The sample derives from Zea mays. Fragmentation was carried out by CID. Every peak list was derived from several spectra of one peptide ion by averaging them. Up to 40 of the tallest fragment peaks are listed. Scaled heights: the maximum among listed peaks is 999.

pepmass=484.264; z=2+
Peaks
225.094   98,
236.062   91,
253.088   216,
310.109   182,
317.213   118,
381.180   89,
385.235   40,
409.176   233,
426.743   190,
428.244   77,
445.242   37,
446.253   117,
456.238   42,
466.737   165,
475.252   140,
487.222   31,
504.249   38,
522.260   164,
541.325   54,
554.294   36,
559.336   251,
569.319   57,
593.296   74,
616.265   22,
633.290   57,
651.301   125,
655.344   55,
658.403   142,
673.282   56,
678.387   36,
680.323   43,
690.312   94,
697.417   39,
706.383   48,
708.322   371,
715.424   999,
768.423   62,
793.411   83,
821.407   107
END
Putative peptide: DHGVLEGLK (0.99)
Mods: none
Elemental formula: C42H70N12O14
Intensity explained: 83%
Bonds covered: 8 of 8
Order taken from the database: none
Peak identities: a2 = 225.09, b2 = 253.09, b3 = 310.11, y3 = 317.21, a4 = 381.18, b4 = 409.18, y8 2+ = 426.74, y4-H2O = 428.24, y4 = 446.25, p-H2O 2+ = 475.25, b5-H2O = 504.25, b5 = 522.26, y5-H2O = 541.33, y5 = 559.34, b6-H2O = 633.29, b6 = 651.30, y6 = 658.40, a7 = 680.32, b7-H2O = 690.31, y7-H2O = 697.42, b7 = 708.32, y7 = 715.42, a8 = 793.41, b8 = 821.41